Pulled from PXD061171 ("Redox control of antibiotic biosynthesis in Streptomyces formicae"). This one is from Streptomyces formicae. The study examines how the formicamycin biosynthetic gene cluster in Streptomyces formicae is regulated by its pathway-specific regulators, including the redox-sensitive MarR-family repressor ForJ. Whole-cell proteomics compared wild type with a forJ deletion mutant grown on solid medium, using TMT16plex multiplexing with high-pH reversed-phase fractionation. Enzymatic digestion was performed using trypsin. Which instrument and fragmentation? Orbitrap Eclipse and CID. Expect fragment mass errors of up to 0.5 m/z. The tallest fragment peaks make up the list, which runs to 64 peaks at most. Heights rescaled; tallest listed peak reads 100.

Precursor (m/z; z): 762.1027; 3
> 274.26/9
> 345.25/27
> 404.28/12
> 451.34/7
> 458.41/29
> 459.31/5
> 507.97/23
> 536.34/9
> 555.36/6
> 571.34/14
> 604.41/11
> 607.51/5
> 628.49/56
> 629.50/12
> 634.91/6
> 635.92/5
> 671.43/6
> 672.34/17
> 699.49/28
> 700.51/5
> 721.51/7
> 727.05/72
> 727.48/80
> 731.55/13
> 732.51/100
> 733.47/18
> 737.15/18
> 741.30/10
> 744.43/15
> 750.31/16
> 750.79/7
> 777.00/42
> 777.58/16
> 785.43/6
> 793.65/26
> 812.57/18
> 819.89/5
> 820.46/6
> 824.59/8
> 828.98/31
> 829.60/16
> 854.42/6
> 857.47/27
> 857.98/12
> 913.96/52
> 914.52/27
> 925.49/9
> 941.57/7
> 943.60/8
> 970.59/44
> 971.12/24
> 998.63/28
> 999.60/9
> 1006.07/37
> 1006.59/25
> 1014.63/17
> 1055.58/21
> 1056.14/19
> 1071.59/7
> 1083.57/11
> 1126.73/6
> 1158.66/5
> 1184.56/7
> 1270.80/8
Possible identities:
#1 [+304.2071]-VSLQPNAGSQGELAGLLAVR, 50%
#2 [+304.2071]-VSIQPNAGSQGELAGLLAVR, 50%
Neutral mass: 2283.286 Da
Fragment ions for the first candidate: 732.51 is b4 | 628.49 is y6 | 913.96 is b16^2+ | 970.59 is b17^2+ | 777.00 is y16^2+ | 1006.07 is b18^2+ | 828.98 is b14^2+ | 458.41 is y4 | 699.49 is y7 | 998.63 is y10 | 857.47 is b15^2+ | 345.25 is y3 | 793.65 is b13^2+ | 507.97 is b7^2+ | 1055.58 is b19^2+ | 733.47 is b4 M+1 | 737.15 is b12^2+ | 812.57 is y8 | 672.34 is b11^2+ | 1014.63 is b7 | 829.60 is b5 | 571.34 is y5 | 629.50 is y6 M+1 | 404.28 is b1 | 604.41 is b3 | 925.49 is b6-H2O | 274.26 is y2 | 999.60 is y10 M+1 | 536.34 is b8^2+ | 943.60 is b6 | 1270.80 is y13 | 941.57 is y9 | 1071.59 is b8 | 1126.73 is y11 | 634.91 is b10-H2O^2+ | 671.43 is y14^2+ | 459.31 is y4 M+1 | 700.51 is y7 M+1 | 607.51 is y12^2+ | 819.89 is b14-H2O^2+ | 1158.66 is b9